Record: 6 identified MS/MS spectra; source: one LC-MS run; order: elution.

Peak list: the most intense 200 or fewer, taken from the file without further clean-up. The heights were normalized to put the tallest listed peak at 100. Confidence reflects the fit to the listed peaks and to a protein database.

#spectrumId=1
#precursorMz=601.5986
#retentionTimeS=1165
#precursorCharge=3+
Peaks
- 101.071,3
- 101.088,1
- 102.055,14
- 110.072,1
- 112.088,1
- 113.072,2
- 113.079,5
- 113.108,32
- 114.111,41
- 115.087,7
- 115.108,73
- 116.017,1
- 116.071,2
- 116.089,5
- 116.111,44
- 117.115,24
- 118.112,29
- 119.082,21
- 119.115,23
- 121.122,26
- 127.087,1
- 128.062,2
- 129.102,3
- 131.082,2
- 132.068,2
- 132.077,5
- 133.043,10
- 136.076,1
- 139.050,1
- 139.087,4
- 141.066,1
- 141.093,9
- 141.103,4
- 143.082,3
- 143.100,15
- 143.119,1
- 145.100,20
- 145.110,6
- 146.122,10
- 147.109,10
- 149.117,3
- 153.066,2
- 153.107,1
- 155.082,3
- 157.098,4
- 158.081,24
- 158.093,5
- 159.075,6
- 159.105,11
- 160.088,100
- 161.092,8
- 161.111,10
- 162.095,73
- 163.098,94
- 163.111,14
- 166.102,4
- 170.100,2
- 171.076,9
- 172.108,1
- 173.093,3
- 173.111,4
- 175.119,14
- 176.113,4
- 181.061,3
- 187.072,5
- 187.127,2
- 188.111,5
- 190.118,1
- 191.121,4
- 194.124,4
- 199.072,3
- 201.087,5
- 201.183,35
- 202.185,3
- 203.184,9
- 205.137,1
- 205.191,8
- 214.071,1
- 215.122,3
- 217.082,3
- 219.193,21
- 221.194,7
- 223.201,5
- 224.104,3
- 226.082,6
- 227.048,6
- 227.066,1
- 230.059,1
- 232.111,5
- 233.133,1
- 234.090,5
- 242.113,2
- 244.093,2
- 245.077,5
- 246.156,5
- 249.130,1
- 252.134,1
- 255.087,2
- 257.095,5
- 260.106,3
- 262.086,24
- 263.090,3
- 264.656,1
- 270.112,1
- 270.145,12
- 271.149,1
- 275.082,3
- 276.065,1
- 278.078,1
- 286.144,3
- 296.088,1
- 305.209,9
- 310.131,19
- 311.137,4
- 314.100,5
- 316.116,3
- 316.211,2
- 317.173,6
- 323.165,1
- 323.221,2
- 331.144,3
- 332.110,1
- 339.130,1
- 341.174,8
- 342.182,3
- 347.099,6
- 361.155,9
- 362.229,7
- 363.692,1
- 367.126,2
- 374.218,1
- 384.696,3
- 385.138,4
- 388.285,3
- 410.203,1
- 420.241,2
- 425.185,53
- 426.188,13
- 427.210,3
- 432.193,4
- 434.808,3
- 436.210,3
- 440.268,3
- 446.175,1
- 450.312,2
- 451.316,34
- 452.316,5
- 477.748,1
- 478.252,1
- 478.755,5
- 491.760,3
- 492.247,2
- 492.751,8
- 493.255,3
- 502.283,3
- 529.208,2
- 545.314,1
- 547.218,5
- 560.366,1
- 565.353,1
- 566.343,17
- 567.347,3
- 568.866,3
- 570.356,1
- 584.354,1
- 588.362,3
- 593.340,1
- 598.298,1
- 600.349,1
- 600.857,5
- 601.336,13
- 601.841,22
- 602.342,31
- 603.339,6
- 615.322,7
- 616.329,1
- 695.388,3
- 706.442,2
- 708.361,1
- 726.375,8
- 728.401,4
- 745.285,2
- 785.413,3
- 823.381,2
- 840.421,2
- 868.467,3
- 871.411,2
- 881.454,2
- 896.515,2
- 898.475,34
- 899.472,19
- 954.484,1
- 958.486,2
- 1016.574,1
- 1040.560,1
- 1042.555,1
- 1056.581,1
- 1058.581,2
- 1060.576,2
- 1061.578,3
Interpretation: TC(cam)VADESAENC(cam)DK(itraq8) (high, 90%)
Formula: C63[13C]7H115N20[15N]O30S2; Bond coverage: 8 of 12; Organism: Homo sapiens
Ions assigned:
| m/z | ion |
|---|---|
| 102.06 | Imm-E |
| 113.11 | reporter ion |
| 114.11 | reporter ion |
| 115.11 | reporter ion |
| 116.11 | reporter ion |
| 117.12 | reporter ion |
| 118.11 | reporter ion |
| 119.12 | reporter ion |
| 121.12 | reporter ion |
| 133.04 | Imm-C(cam) |
| 234.09 | a2 |
| 262.09 | b2 |
| 263.09 | b2 M+1 |
| 361.16 | b3 |
| 363.69 | y3^2 |
| 432.19 | b4 |
| 451.32 | y1 |
| 452.32 | y1 M+1 |
| 529.21 | b5-H2O |
| 547.22 | b5 |
| 566.34 | y2 |
| 567.35 | y2 M+1 |
| 708.36 | y3-H2O |
| 726.38 | y3 |
| 745.29 | b7-H2O |
| 823.38 | y4-NH3 |
| 840.42 | y4 |

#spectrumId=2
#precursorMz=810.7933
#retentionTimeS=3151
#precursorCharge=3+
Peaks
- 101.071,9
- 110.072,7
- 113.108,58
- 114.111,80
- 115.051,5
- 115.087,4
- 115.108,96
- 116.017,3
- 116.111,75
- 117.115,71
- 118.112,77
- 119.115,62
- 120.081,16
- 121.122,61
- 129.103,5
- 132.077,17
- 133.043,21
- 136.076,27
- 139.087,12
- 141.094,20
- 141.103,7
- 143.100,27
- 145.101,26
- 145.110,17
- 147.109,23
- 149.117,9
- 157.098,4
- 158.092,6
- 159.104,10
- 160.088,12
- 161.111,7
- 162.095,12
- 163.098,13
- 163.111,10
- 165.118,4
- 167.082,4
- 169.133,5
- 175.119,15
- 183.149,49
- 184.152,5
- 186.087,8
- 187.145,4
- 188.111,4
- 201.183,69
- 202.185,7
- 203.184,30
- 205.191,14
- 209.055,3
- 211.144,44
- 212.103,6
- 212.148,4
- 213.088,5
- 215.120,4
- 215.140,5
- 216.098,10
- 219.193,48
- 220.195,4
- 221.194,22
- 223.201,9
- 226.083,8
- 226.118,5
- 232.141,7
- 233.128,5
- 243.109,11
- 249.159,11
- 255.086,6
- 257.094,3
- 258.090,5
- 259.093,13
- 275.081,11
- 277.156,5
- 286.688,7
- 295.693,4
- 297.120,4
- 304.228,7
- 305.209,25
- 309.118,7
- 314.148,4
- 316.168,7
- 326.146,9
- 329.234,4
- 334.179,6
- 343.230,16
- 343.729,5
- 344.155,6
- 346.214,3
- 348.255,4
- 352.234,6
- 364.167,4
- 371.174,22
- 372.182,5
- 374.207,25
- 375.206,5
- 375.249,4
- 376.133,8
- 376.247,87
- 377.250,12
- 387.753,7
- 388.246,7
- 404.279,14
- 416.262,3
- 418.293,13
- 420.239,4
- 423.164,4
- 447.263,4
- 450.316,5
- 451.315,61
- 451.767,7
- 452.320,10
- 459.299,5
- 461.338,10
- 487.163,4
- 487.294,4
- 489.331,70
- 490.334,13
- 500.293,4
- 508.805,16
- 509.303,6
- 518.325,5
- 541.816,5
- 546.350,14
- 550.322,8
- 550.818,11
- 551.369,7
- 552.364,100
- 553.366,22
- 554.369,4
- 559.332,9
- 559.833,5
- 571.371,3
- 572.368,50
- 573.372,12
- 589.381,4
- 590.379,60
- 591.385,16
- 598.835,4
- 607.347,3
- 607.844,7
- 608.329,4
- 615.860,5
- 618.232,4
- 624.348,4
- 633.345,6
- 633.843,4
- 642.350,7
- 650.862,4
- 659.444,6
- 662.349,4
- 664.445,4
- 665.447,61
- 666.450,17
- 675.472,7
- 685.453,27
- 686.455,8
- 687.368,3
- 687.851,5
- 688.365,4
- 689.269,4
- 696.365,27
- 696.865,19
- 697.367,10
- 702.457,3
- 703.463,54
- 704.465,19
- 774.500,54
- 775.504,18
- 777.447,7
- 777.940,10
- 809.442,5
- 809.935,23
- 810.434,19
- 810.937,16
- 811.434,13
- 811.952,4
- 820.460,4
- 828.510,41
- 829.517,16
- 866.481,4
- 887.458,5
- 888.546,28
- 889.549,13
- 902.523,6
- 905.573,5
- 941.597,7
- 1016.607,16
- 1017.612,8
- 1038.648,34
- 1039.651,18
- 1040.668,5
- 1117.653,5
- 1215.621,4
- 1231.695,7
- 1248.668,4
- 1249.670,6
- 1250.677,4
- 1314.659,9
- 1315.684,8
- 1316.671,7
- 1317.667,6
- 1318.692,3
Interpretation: (itraq8)-AITIANQTNC(cam)PLYITK(itraq8) picked at isotope +1 (very high, 99%)
Formula: C94[13C]14H181N27[15N]2O31S; Bond coverage: 15 of 15; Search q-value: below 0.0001; Organism: Homo sapiens
Ions assigned:
| m/z | ion |
|---|---|
| 101.07 | Imm-Q |
| 113.11 | reporter ion |
| 114.11 | reporter ion |
| 115.11 | reporter ion |
| 116.11 | reporter ion |
| 117.12 | reporter ion |
| 118.11 | reporter ion |
| 119.12 | reporter ion |
| 121.12 | reporter ion |
| 133.04 | Imm-C(cam) |
| 136.08 | Imm-Y |
| 158.09 | int. AN-CO |
| 183.15 | int. PL-CO |
| 184.15 | int. PL-CO M+1 |
| 186.09 | int. AN |
| 187.15 | int. IT-CO |
| 211.14 | int. PL |
| 212.15 | int. PL M+1 |
| 215.14 | int. IT |
| 216.10 | int. TN |
| 243.11 | int. NQ |
| 258.09 | int. C(cam)P |
| 275.08 | int. NC(cam) |
| 305.21 | whole tag |
| 326.15 | int. NQT-H2O |
| 344.16 | int. NQT |
| 348.26 | a1 |
| 371.17 | int. C(cam)PL |
| 374.21 | int. PLY |
| 376.25 | b1 |
| 377.25 | b1 M+1 |
| 451.32 | y1 |
| 452.32 | y1 M+1 |
| 461.34 | a2 |
| 489.33 | b2 |
| 490.33 | b2 M+1 |
| 552.36 | y2 |
| 553.37 | y2 M+1 |
| 554.37 | y2 M+2 |
| 572.37 | b3-H2O |
| 573.37 | b3-H2O M+1 |
| 590.38 | b3 |
| 591.39 | b3 M+1 |
| 665.45 | y3 |
| 666.45 | y3 M+1 |
| 675.47 | a4 |
| 685.45 | b4-H2O |
| 686.46 | b4-H2O M+1 |
| 703.46 | b4 |
| 704.47 | b4 M+1 |
| 774.50 | b5 |
| 775.50 | b5 M+1 |
| 828.51 | y4 |
| 829.52 | y4 M+1 |
| 888.55 | b6 |
| 889.55 | b6 M+1 |
| 941.60 | y5 |
| 1016.61 | b7 |
| 1017.61 | b7 M+1 |
| 1038.65 | y6 |
| 1039.65 | y6 M+1 |
| 1117.65 | b8 |
| 1231.70 | b9 |

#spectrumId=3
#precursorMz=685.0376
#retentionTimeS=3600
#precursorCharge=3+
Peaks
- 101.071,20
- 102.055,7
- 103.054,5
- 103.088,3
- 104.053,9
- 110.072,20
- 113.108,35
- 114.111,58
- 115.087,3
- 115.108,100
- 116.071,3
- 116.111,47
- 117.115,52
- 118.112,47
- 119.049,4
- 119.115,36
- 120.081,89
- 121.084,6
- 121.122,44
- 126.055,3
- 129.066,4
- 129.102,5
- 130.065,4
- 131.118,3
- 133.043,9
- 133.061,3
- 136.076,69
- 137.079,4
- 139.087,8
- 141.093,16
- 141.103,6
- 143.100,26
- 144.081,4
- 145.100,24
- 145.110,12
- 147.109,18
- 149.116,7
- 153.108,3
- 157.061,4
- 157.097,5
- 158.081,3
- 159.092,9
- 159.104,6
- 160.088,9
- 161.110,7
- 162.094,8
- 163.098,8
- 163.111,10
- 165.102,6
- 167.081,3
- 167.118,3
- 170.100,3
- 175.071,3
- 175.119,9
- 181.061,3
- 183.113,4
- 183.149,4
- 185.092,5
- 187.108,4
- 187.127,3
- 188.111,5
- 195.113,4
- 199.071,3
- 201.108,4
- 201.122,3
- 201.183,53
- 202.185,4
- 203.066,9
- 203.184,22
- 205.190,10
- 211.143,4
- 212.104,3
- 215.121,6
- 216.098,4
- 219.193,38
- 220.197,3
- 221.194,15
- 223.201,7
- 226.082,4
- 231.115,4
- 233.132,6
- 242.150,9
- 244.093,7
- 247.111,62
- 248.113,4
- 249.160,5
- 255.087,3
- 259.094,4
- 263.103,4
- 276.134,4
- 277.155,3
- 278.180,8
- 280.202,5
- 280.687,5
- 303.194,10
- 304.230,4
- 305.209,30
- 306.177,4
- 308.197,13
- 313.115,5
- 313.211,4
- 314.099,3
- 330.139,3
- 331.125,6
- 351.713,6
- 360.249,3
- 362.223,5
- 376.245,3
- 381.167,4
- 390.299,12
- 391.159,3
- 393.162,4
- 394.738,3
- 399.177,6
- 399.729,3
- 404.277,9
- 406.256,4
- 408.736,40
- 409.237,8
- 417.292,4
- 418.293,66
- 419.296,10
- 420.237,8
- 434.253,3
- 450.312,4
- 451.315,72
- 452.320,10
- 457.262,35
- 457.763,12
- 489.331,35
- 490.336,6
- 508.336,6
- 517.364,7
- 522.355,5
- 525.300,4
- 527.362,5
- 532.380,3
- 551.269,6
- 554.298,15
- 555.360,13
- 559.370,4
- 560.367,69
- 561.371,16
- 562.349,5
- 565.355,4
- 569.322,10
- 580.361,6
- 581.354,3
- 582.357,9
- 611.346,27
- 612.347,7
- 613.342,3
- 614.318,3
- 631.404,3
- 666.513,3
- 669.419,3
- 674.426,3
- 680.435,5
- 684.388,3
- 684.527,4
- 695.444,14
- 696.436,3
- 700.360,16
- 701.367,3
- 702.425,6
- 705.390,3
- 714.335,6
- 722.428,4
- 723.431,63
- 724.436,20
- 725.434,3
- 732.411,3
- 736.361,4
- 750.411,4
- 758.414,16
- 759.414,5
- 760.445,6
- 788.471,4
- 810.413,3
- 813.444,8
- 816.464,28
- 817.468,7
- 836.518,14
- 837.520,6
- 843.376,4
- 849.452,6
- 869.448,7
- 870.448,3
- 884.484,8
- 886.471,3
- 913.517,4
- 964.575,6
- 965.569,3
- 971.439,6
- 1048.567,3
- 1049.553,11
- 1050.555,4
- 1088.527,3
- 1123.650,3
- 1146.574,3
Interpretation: (itraq8)-IAAYLQSDQFC(cam)K(itraq8) picked at isotope +1 (very high, 98%)
Formula: C78[13C]14H146N22[15N]2O26S; Bond coverage: 10 of 11; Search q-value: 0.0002; Organism: Homo sapiens
Ions assigned:
| m/z | ion |
|---|---|
| 101.07 | Imm-Q |
| 113.11 | reporter ion |
| 114.11 | reporter ion |
| 115.11 | reporter ion |
| 116.11 | reporter ion |
| 117.12 | reporter ion |
| 118.11 | reporter ion |
| 119.12 | reporter ion |
| 121.12 | reporter ion |
| 133.04 | Imm-C(cam) |
| 136.08 | Imm-Y |
| 137.08 | Imm-Y M+1 |
| 305.21 | whole tag |
| 306.18 | y2^2 |
| 313.12 | int. QSD-H2O |
| 331.13 | int. QSD |
| 390.30 | a1 |
| 391.16 | int. DQF |
| 418.29 | b1 |
| 419.30 | b1 M+1 |
| 451.32 | y1 |
| 452.32 | y1 M+1 |
| 489.33 | b2 |
| 490.34 | b2 M+1 |
| 560.37 | b3 |
| 561.37 | b3 M+1 |
| 611.35 | y2 |
| 612.35 | y2 M+1 |
| 723.43 | b4 |
| 724.44 | b4 M+1 |
| 725.43 | b4 M+2 |
| 758.41 | y3 |
| 759.41 | y3 M+1 |
| 836.52 | b5 |
| 837.52 | b5 M+1 |
| 869.45 | y4-NH3 |
| 870.45 | y4-NH3 M+1 |
| 886.47 | y4 |
| 964.58 | b6 |
| 1088.53 | y6 |

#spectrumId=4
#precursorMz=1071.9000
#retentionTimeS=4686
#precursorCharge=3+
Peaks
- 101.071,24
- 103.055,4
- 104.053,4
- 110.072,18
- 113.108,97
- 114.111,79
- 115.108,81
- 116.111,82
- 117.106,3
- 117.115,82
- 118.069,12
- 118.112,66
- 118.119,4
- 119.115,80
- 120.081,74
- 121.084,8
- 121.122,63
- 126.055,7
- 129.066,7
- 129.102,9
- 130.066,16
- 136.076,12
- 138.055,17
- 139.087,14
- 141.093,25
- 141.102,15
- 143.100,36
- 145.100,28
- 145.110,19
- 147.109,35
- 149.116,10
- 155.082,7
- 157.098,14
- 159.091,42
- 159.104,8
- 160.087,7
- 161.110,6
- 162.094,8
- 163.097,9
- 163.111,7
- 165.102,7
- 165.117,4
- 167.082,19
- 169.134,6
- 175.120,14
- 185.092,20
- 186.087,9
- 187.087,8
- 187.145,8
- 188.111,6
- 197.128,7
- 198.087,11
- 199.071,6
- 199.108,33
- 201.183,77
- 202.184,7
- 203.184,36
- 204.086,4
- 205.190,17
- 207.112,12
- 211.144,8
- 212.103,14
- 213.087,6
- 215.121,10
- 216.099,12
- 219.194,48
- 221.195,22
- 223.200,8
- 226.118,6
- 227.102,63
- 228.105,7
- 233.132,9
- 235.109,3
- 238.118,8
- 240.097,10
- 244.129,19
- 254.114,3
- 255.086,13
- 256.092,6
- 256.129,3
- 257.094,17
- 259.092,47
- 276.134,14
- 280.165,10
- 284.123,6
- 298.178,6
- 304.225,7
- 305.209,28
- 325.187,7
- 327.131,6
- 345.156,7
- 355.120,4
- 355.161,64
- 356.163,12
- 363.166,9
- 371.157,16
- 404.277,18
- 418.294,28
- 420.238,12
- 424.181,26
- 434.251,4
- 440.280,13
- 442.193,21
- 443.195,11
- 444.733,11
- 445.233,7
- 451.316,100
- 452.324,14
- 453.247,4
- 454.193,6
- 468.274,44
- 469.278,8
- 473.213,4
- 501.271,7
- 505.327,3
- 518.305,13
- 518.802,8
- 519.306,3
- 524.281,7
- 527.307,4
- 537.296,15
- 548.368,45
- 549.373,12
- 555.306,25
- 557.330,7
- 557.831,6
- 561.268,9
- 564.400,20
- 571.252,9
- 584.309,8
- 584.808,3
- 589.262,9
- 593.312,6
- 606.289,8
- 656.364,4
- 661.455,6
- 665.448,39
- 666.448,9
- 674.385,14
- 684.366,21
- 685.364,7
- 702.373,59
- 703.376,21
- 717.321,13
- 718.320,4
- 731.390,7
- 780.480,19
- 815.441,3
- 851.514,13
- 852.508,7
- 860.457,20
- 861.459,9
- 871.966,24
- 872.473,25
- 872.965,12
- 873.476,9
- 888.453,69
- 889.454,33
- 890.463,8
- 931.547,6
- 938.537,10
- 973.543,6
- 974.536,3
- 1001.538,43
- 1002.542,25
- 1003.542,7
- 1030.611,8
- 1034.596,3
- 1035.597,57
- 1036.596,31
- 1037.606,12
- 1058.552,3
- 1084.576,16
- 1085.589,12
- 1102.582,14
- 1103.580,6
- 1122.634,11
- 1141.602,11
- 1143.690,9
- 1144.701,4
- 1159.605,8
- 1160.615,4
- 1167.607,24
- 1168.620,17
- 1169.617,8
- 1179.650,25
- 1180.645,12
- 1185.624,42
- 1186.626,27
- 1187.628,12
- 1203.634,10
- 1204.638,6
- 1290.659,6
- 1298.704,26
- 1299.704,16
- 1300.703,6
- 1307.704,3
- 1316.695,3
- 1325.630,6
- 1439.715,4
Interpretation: (itraq8)-YSFWLTTIPEQSFQGSPSADTLK(itraq8) picked at isotope +2 (very high, 98%)
Formula: C134[13C]14H223N33[15N]2O44; Bond coverage: 17 of 22; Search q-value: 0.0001; Organism: Homo sapiens
Ions assigned:
| m/z | ion |
|---|---|
| 101.07 | Imm-Q |
| 113.11 | reporter ion |
| 114.11 | reporter ion |
| 115.11 | reporter ion |
| 116.11 | reporter ion |
| 117.11 | reporter ion |
| 117.12 | reporter ion |
| 118.11 | reporter ion |
| 118.12 | reporter ion |
| 119.12 | reporter ion |
| 121.12 | reporter ion |
| 136.08 | Imm-Y |
| 159.09 | Imm-W |
| 238.12 | int. PSA-H2O |
| 256.13 | int. PSA |
| 305.21 | whole tag |
| 345.16 | int. QSF-H2O |
| 355.16 | int. PEQ |
| 356.16 | int. PEQ M+1 |
| 363.17 | int. QSF |
| 371.16 | int. PSAD |
| 440.28 | a1 |
| 442.19 | int. PEQS |
| 443.20 | int. PEQS M+1 |
| 451.32 | y1 |
| 468.27 | b1 |
| 469.28 | b1 M+1 |
| 518.31 | y7^2 |
| 518.80 | y7^2 M+1 |
| 519.31 | y7^2 M+2 |
| 527.31 | a2 |
| 537.30 | b2-H2O |
| 555.31 | b2 |
| 564.40 | y2 |
| 589.26 | int. PEQSF |
| 665.45 | y3 |
| 666.45 | y3 M+1 |
| 674.39 | a3 |
| 684.37 | b3-H2O |
| 685.36 | b3-H2O M+1 |
| 702.37 | b3 |
| 703.38 | b3 M+1 |
| 717.32 | int. PEQSFQ |
| 718.32 | int. PEQSFQ M+1 |
| 780.48 | y4 |
| 851.51 | y5 |
| 860.46 | a4 |
| 861.46 | a4 M+1 |
| 888.45 | b4 |
| 889.45 | b4 M+1 |
| 890.46 | b4 M+2 |
| 938.54 | y6 |
| 973.54 | a5 |
| 1001.54 | b5 |
| 1002.54 | b5 M+1 |
| 1003.54 | b5 M+2 |
| 1035.60 | y7 |
| 1036.60 | y7 M+1 |
| 1037.61 | y7 M+2 |
| 1084.58 | b6-H2O |
| 1085.59 | b6-H2O M+1 |
| 1102.58 | b6 |
| 1103.58 | b6 M+1 |
| 1122.63 | y8 |
| 1179.65 | y9 |
| 1180.65 | y9 M+1 |
| 1185.62 | b7-H2O |
| 1186.63 | b7-H2O M+1 |
| 1187.63 | b7-H2O M+2 |
| 1203.63 | b7 |
| 1204.64 | b7 M+1 |
| 1298.70 | b8-H2O |
| 1299.70 | b8-H2O M+1 |
| 1300.70 | b8-H2O M+2 |
| 1307.70 | y10 |

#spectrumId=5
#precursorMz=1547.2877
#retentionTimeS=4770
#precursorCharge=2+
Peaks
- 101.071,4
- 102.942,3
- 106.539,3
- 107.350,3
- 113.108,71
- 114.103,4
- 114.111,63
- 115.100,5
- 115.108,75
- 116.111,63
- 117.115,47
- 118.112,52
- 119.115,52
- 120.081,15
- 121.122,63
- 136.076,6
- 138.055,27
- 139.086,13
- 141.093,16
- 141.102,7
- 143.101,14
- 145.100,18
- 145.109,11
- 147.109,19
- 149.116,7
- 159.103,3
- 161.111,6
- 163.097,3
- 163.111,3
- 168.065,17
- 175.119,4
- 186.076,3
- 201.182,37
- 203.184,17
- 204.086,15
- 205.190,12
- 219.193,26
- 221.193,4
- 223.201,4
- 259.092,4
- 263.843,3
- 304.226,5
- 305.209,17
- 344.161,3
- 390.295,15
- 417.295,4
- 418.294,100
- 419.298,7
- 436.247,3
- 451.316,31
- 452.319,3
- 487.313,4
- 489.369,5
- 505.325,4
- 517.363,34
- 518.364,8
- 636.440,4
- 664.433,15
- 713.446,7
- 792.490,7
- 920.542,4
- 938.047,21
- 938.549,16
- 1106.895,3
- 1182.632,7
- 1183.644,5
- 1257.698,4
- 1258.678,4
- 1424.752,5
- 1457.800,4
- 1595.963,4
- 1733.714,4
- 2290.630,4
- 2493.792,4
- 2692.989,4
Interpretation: (itraq8)-LVFQQFDLEPSEGC(cam)FYDYVK(itraq8) picked at isotope +1 (high, 85%) or other (very low, 15%)
Formula: C130[13C]14H210N30[15N]2O41S; Bond coverage: 9 of 19; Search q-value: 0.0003; Organism: Homo sapiens
Ions assigned:
| m/z | ion |
|---|---|
| 101.07 | Imm-Q |
| 113.11 | reporter ion |
| 114.10 | reporter ion |
| 114.11 | reporter ion |
| 115.11 | reporter ion |
| 116.11 | reporter ion |
| 117.12 | reporter ion |
| 118.11 | reporter ion |
| 119.12 | reporter ion |
| 121.12 | reporter ion |
| 136.08 | Imm-Y |
| 305.21 | whole tag |
| 390.30 | a1 |
| 418.29 | b1 |
| 419.30 | b1 M+1 |
| 451.32 | y1 |
| 452.32 | y1 M+1 |
| 489.37 | a2 |
| 517.36 | b2 |
| 518.36 | b2 M+1 |
| 636.44 | a3 |
| 664.43 | b3 |
| 713.45 | y3 |
| 792.49 | b4 |
| 920.54 | b5 |
| 1182.63 | b7 |
| 1183.64 | b7 M+1 |
| 1424.75 | b9 |

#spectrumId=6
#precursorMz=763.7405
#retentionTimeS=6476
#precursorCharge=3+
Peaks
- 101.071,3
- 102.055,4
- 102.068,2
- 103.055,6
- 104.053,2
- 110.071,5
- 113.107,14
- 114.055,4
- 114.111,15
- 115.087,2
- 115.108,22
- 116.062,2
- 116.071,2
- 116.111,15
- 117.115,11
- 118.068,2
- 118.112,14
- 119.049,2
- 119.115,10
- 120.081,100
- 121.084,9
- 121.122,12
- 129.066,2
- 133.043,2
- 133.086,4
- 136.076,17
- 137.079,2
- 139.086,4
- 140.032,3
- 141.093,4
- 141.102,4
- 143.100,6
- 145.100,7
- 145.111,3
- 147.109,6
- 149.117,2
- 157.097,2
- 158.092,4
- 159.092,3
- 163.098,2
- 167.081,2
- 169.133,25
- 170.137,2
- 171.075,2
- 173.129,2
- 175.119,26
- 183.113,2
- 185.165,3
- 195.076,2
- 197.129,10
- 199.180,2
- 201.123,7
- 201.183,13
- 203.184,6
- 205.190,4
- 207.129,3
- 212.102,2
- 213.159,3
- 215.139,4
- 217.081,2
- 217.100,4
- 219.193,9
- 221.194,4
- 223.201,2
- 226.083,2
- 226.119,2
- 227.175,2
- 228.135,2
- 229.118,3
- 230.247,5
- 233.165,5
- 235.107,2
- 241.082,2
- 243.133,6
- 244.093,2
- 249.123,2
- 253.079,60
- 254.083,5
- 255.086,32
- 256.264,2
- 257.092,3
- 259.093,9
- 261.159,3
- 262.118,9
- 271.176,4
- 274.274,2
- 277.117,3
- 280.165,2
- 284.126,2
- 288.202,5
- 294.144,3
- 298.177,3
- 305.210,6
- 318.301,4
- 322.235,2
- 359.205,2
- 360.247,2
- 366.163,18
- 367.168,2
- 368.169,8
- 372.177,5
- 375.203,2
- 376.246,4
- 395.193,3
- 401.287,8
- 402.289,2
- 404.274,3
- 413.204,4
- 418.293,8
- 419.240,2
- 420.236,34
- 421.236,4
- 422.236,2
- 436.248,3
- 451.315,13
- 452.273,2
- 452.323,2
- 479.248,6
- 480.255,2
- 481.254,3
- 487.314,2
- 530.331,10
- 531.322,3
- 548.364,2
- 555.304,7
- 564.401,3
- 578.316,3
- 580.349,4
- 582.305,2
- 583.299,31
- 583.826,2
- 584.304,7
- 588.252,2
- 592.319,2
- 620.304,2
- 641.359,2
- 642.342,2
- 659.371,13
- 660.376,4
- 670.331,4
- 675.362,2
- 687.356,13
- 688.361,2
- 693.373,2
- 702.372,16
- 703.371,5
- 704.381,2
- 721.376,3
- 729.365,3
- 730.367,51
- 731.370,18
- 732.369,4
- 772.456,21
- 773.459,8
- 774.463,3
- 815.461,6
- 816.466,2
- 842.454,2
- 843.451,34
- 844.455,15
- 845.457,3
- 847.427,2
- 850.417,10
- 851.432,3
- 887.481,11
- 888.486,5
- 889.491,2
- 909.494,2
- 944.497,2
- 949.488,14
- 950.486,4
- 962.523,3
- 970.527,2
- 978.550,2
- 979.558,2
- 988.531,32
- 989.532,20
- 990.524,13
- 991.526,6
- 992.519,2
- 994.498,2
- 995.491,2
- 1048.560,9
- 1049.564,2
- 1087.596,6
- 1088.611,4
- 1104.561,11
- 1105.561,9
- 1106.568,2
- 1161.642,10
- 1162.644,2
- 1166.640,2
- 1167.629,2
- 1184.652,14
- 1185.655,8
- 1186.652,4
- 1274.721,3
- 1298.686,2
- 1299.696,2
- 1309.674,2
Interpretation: (itraq8)-DYFLFNPVTDIEEIIR picked at isotope +1 (very high, 99%)
Formula: C100[13C]7H162N23[15N]O31; Bond coverage: 15 of 15; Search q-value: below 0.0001; Organism: Homo sapiens
Ions assigned:
| m/z | ion |
|---|---|
| 102.06 | Imm-E |
| 113.11 | reporter ion |
| 114.11 | reporter ion |
| 115.11 | reporter ion |
| 116.11 | reporter ion |
| 117.12 | reporter ion |
| 118.11 | reporter ion |
| 119.12 | reporter ion |
| 121.12 | reporter ion |
| 136.08 | Imm-Y |
| 137.08 | Imm-Y M+1 |
| 158.09 | y1-NH3 |
| 169.13 | int. PV-CO |
| 170.14 | int. PV-CO M+1 |
| 173.13 | int. VT-CO |
| 175.12 | y1 |
| 183.11 | int. VT-H2O |
| 197.13 | int. PV |
| 199.18 | int. II-CO |
| 201.12 | int. VT |
| 212.10 | int. NP |
| 215.14 | int. IE-CO |
| 217.08 | int. TD |
| 227.18 | int. II |
| 229.12 | int. DI |
| 233.17 | int. FL-CO |
| 241.08 | int. EE-H2O |
| 243.13 | int. IE |
| 259.09 | int. EE |
| 261.16 | int. FL |
| 262.12 | int. FN |
| 271.18 | y2-NH3 |
| 280.17 | int. PVT-H2O |
| 288.20 | y2 |
| 298.18 | int. PVT |
| 305.21 | whole tag |
| 372.18 | int. IEE |
| 375.20 | int. LFN |
| 401.29 | y3 |
| 402.29 | y3 M+1 |
| 413.20 | int. PVTD |
| 420.24 | b1 |
| 421.24 | b1 M+1 |
| 422.24 | b1 M+2 |
| 530.33 | y4 |
| 555.30 | a2 |
| 583.30 | b2 |
| 583.83 | y10-H2O^2 |
| 584.30 | b2 M+1 |
| 641.36 | y5-H2O |
| 642.34 | y5-NH3 |
| 659.37 | y5 |
| 660.38 | y5 M+1 |
| 702.37 | a3 |
| 703.37 | a3 M+1 |
| 730.37 | b3 |
| 731.37 | b3 M+1 |
| 732.37 | b3 M+2 |
| 772.46 | y6 |
| 773.46 | y6 M+1 |
| 774.46 | y6 M+2 |
| 815.46 | a4 |
| 816.47 | a4 M+1 |
| 843.45 | b4 |
| 844.46 | b4 M+1 |
| 845.46 | b4 M+2 |
| 887.48 | y7 |
| 888.49 | y7 M+1 |
| 889.49 | y7 M+2 |
| 970.53 | y8-H2O |
| 988.53 | y8 |
| 989.53 | y8 M+1 |
| 1087.60 | y9 |
| 1104.56 | b6 |
| 1105.56 | b6 M+1 |
| 1106.57 | b6 M+2 |
| 1166.64 | y10-H2O |
| 1167.63 | y10-NH3 |
| 1184.65 | y10 |
| 1185.66 | y10 M+1 |
| 1186.65 | y10 M+2 |
| 1298.69 | y11 |
| 1299.70 | y11 M+1 |

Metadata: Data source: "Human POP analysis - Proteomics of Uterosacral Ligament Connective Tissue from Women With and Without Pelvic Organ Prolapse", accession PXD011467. Organism(s): Homo sapiens. Tissue ground in liquid nitrogen, extracted in SDS/DTT/Tris buffer at 95 °C with sonication, tryptic digestion, iTRAQ labelling, LC-MS/MS on a Q Exactive. Conditions of this sample: material: uterosacral ligament connective tissue. Digestion was done with trypsin. MS used: Q Exactive.